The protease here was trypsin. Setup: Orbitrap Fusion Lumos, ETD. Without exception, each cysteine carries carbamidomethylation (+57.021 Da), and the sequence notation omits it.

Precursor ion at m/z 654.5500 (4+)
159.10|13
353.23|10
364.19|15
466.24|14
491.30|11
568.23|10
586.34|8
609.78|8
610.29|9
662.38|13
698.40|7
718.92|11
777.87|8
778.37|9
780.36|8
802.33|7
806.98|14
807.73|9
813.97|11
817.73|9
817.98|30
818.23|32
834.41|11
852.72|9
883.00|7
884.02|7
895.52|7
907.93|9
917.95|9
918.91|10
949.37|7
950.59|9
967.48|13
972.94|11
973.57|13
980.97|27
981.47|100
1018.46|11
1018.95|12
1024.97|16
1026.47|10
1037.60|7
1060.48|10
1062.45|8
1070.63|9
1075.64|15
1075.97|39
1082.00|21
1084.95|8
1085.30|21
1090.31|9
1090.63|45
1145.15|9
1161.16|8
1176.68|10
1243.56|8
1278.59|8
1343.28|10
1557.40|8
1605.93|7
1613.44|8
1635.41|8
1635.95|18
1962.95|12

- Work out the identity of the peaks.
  {"z4": 568.23, "z6": 802.33, "z7": 949.37, "z8": 1062.45, "z9++": 609.78, "z15++": 918.91, "z17++": 1018.46, "z18++": 1075.97, "c3": 466.24, "c6": 780.36, "c13++": 777.87, "c14++": 834.41, "c15++": 907.93, "c16++": 981.47, "c17++": 1024.97, "c18++": 1082.00, "c20++": 1243.56, "c13++ isotope": 778.37}

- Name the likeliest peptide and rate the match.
  EYRDAQEFGADVRLM[Oxidation]FSNCYK [99%]